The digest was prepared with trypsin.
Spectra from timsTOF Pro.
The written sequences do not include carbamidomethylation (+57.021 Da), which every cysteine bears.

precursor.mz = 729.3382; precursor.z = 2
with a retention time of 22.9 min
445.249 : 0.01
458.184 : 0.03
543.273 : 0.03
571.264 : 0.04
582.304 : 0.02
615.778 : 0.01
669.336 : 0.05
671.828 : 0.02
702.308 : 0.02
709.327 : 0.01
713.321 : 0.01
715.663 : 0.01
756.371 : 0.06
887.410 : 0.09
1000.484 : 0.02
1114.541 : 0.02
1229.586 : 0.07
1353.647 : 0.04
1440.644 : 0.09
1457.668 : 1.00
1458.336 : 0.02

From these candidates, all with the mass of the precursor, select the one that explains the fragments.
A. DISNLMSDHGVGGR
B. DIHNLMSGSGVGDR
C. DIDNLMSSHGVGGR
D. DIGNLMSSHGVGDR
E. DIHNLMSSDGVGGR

Option C, DIDNLMSSHGVGGR.

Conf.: very strong
Assignments:
445.249,y5
458.184,b4
543.273,a5
571.264,b5
582.304,y6
669.336,y7
671.828,y13^2+
702.308,b6
756.371,y8
887.410,y9
1000.484,y10
1114.541,y11
1229.586,y12
1457.668,precursor